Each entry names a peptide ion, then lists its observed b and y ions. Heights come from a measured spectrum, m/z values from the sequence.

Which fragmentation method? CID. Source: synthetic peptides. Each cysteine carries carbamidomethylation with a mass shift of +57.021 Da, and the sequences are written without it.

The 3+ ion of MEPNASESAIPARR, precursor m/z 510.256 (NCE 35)
-----
166.114 -> I=0.1 y2^2
175.119 -> I=0.3 y1
250.159 -> I=0.1 y4^2
261.090 -> I=10.5 b2
331.220 -> I=0.1 y2
342.219 -> I=0.1 y6^2
358.143 -> I=0.2 b3
385.735 -> I=0.5 y7^2
402.257 -> I=0.2 y3
450.257 -> I=0.5 y8^2
472.186 -> I=0.4 b4
499.310 -> I=2.3 y4
529.291 -> I=0.9 y10^2
543.223 -> I=3.2 b5
586.313 -> I=1.0 y11^2
612.394 -> I=0.1 y5
634.839 -> I=100.0 y12^2
683.431 -> I=0.1 y6
699.360 -> I=4.3 y13^2
759.298 -> I=0.2 b7
770.463 -> I=0.1 y7
846.330 -> I=0.1 b8
899.506 -> I=0.1 y8
917.367 -> I=0.1 b9
1030.451 -> I=0.1 b10
1057.575 -> I=0.1 y10
1171.618 -> I=0.1 y11
-----

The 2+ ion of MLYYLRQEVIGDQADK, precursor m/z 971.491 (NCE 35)
-----
333.177 -> I=6.1 y3
408.195 -> I=5.4 b3
423.222 -> I=0.7 y8^2
461.235 -> I=25.8 y4
549.276 -> I=1.1 b8^2
571.258 -> I=2.8 b4
576.262 -> I=5.9 y5
598.810 -> I=1.5 b9^2
629.823 -> I=1.4 y11^2
633.284 -> I=57.1 y6
655.352 -> I=1.6 b10^2
684.343 -> I=1.8 b5
686.365 -> I=3.2 y12^2
746.368 -> I=38.9 y7
767.897 -> I=12.7 y13^2
805.406 -> I=0.5 b13^2
840.444 -> I=20.4 b6
845.436 -> I=25.1 y8
849.428 -> I=22.5 y14^2
898.438 -> I=5.3 b15^2
905.970 -> I=1.8 y15^2
968.502 -> I=0.2 b7
974.479 -> I=0.2 y9
1097.545 -> I=45.2 b8
1102.537 -> I=5.4 y10
1196.613 -> I=60.5 b9
1258.639 -> I=10.7 y11
1309.697 -> I=100.0 b10
1366.719 -> I=12.4 b11
1371.723 -> I=6.5 y12
1481.746 -> I=83.1 b12
1534.786 -> I=3.9 y13
1609.804 -> I=12.9 b13
1680.841 -> I=13.4 b14
1697.849 -> I=3.2 y14
1795.868 -> I=18.1 b15
1810.933 -> I=0.1 y15
-----

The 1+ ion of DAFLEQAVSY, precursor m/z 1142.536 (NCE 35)
-----
334.140 -> I=0.5 b3
368.182 -> I=0.1 y3
439.219 -> I=0.1 y4
447.224 -> I=1.5 b4
567.277 -> I=2.2 y5
576.266 -> I=3.1 b5
696.320 -> I=1.4 y6
704.325 -> I=7.1 b6
775.362 -> I=33.9 b7
809.404 -> I=1.2 y7
874.430 -> I=100.0 b8
956.472 -> I=1.5 y8
961.463 -> I=50.7 b9
1027.510 -> I=0.1 y9
-----

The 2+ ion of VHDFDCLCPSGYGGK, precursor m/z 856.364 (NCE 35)
-----
261.156 -> I=5.9 y3
352.162 -> I=16.0 b3
413.182 -> I=0.6 y8^2
424.219 -> I=3.7 y4
444.189 -> I=1.1 b7^2
481.241 -> I=12.0 y5
499.230 -> I=7.3 b4
524.205 -> I=1.5 b8^2
568.273 -> I=5.8 y6
607.252 -> I=0.7 y11^2
614.257 -> I=31.3 b5
616.247 -> I=1.3 b10^2
644.758 -> I=0.3 b11^2
665.325 -> I=100.0 y7
726.290 -> I=2.0 b12^2
738.300 -> I=2.9 y13^2
774.288 -> I=16.5 b6
783.311 -> I=5.0 b14^2
806.830 -> I=76.6 y14^2
825.356 -> I=62.1 y8
887.372 -> I=34.2 b7
938.440 -> I=15.5 y9
1047.402 -> I=81.9 b8
1098.471 -> I=53.3 y10
1144.455 -> I=3.3 b9
1213.498 -> I=39.1 y11
1231.487 -> I=7.2 b10
1288.509 -> I=5.8 b11
1360.566 -> I=36.7 y12
1451.572 -> I=17.2 b12
1475.593 -> I=88.9 y13
1508.593 -> I=4.1 b13
1565.615 -> I=2.8 b14
-----

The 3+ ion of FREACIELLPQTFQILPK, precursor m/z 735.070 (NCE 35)
-----
217.113 -> I=1.2 b3^2
244.166 -> I=13.2 y2
304.177 -> I=4.3 b2
357.250 -> I=16.5 y3
373.234 -> I=4.8 y6^2
389.189 -> I=5.8 b6^2
433.219 -> I=4.3 b3
470.334 -> I=11.6 y4
487.787 -> I=10.3 y8^2
504.257 -> I=10.5 b4
510.253 -> I=28.0 b8^2
536.313 -> I=100.0 y9^2
566.795 -> I=84.6 b9^2
592.856 -> I=26.0 y10^2
598.392 -> I=19.2 y5
615.321 -> I=16.7 b10^2
649.398 -> I=29.3 y11^2
664.287 -> I=31.2 b5
679.350 -> I=31.2 b11^2
713.919 -> I=71.4 y12^2
729.874 -> I=0.2 b12^2
745.461 -> I=14.7 y6
770.461 -> I=19.0 y13^2
777.371 -> I=13.9 b6
846.508 -> I=27.0 y7
850.476 -> I=11.0 y14^2
867.438 -> I=33.6 b14^2
885.995 -> I=14.6 y15^2
906.414 -> I=21.6 b7
923.980 -> I=64.6 b15^2
950.516 -> I=14.4 y16^2
974.567 -> I=17.5 y8
1019.498 -> I=20.6 b8
1028.567 -> I=21.5 y17^2
1029.048 -> I=21.5 b17^2
1071.620 -> I=77.5 y9
1132.582 -> I=40.9 b9
1184.704 -> I=14.4 y10
1229.635 -> I=0.7 b10
1297.788 -> I=3.4 y11
1426.830 -> I=0.7 y12
-----

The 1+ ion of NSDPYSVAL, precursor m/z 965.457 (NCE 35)
-----
302.207 -> I=0.1 y3
317.109 -> I=0.2 b3
389.239 -> I=0.2 y4
414.162 -> I=0.2 b4
552.303 -> I=0.1 y5
577.225 -> I=2.5 b5
649.356 -> I=16.4 y6
664.257 -> I=4.5 b6
763.326 -> I=100.0 b7
764.383 -> I=5.1 y7
834.363 -> I=39.3 b8
851.415 -> I=0.4 y8
-----